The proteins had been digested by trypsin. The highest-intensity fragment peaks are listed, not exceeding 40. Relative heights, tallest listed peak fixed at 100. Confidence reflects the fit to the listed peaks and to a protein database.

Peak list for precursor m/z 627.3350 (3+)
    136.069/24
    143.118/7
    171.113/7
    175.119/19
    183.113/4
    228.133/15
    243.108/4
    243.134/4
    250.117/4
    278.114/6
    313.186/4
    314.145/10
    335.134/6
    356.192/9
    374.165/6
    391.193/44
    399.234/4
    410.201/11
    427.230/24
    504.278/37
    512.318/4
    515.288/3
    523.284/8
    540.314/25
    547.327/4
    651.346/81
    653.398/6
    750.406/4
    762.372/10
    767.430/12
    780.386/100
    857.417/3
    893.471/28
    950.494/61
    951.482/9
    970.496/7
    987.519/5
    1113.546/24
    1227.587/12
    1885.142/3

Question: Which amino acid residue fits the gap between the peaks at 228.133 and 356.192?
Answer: The gap amounts to 128.059; the matching residue is glutamine (Q) at residue mass 128.059.

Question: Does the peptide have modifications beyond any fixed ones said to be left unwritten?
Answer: Modifications to report: none.

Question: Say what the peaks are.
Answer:
y1	175.119
y3	391.193
y4	504.278
y5	651.346
y6	780.386
y7	893.471
y8	950.494
y9	1113.546
y10	1227.587
b2	228.133
b3	356.192
b4	427.230
b5	540.314
b6	653.398
b7	767.430
b9	987.519
y3-NH3	374.165
y6-H2O	762.372
b4-NH3	410.201
b5-NH3	523.284
b7-NH3	750.406
b9-NH3	970.496
a4	399.234
a5	512.318
internal-GL-CO	143.118
internal-GL	171.113
internal-NQ	243.108
internal-LE	243.134
internal-NY-CO	250.117
internal-NY	278.114
internal-QAI	313.186
internal-NQA	314.145
internal-NYG	335.134

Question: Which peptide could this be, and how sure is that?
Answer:
* LNQAIINYGLEFLSER | 99%

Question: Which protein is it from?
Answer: serine--tRNA ligase (SMACR_07013, A0A8S8ZA81), residues 191 to 206.